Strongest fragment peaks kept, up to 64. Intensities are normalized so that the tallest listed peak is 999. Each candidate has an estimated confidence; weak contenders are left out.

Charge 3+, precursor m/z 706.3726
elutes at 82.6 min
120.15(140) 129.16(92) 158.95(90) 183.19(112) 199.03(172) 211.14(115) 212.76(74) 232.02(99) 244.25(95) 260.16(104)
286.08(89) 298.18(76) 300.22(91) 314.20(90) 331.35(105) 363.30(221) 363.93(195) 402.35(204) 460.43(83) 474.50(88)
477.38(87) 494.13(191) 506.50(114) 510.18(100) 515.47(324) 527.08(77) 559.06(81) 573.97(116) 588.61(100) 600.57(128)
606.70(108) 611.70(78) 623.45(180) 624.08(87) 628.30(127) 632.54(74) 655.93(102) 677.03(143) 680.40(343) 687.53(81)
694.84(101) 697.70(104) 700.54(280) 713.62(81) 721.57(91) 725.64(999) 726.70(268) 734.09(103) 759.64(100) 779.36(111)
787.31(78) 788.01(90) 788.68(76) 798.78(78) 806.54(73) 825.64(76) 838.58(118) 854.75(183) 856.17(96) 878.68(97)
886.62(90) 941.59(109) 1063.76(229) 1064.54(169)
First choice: (pyro)-QVGSGGHVTAADLSEPLLAVGR (prob. 99%)
Mods: cyclisation to pyroglutamate on the N-terminus | Intensity explained: 38% | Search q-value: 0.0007
Peak labels: 725.64 y(7), 515.47 y(5), 700.54 parent-H2O 3+, 726.70 y(7) 13C, 1063.76 b(12), 363.30 y(7) 2+, 402.35 y(4), 854.75 y(8), 211.14 b(2), 183.19 a(2), 941.59 y(9), 331.35 y(3), 687.53 b(8)-H2O, 632.54 b(14) 2+, 806.54 b(9)

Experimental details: Taxon: Methylorubrum extorquens PA1. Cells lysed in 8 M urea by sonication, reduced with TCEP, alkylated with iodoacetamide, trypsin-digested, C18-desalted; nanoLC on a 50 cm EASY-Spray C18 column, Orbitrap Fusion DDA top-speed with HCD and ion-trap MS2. Experimental condition: strain: PA1; material: bacterial cells. The proteins underwent trypsin digestion. Instrument: Orbitrap Fusion (fragmentation by HCD). Fragment tolerance: 0.5 m/z.